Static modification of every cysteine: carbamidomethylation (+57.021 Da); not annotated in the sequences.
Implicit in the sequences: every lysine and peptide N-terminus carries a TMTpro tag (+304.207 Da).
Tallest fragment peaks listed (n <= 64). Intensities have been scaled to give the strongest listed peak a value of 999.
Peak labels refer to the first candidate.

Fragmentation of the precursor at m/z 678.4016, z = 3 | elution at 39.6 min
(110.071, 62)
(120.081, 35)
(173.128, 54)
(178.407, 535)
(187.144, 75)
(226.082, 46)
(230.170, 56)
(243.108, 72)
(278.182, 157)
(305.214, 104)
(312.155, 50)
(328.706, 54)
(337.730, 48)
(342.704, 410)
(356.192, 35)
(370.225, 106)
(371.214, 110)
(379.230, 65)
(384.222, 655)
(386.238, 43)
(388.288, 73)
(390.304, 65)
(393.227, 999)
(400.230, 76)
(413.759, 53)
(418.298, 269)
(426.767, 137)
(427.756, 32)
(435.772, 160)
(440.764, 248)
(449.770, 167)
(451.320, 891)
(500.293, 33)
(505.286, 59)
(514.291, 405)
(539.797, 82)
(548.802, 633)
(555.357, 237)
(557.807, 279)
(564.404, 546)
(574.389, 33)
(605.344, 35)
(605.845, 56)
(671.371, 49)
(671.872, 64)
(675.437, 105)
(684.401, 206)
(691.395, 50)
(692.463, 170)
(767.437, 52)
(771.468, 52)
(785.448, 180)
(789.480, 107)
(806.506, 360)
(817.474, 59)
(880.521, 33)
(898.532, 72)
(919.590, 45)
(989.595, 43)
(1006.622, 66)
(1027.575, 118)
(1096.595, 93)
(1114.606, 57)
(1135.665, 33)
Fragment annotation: 451.320 [y1 +K] | 564.404 [y2 +L] | 692.463 [y3 +Q] | 806.506 [y4 +N] | 919.590 [y5 +I] | 1006.622 [y6 +S] | 1135.665 [y7 +E] | 418.298 [b1 +I] | 555.357 [b2 +H] | 278.182 [b2^2] | 684.401 [b3 +E] | 342.704 [b3^2] | 785.448 [b4 +T] | 393.227 [b4^2] | 898.532 [b5 +I] | 449.770 [b5^2] | 1027.575 [b6 +E] | 514.291 [b6^2] | 1114.606 [b7 +S] | 557.807 [b7^2] | 671.371 [b9^2 +IN] | 675.437 [y3-NH3] | 789.480 [y4-NH3] | 989.595 [y6-NH3] | 767.437 [b4-H2O] | 384.222 [b4-H2O^2] | 880.521 [b5-H2O] | 440.764 [b5-H2O^2] | 505.286 [b6-H2O^2] | 1096.595 [b7-H2O] | 548.802 [b7-H2O^2] | 605.344 [b8-H2O^2] | 390.304 [a1] | 243.108 [int(NQ)] | 356.192 [int(INQ)] | 110.071 [imm H] | 305.214 [cleaved tag] | 671.872 [b9^2 iso1]
Putative peptide: IHETIESINQLK (secure, 99%)
Chemical formula: C78[13C]14H155N19[15N]4O27
Calculated mass: 2032.1814 Da
Mass error: +0.8 ppm
Explained intensity: 79%
Bonds covered: 11 of 11
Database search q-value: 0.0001
Measured neutral mass: 2032.183 Da
Order not fixed by the main ion series: none

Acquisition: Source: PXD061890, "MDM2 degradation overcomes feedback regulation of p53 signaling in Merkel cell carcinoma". The analysed material came from Homo sapiens. Protease used: trypsin. Fragment spectra were generated by HCD and measured on Orbitrap Fusion Lumos.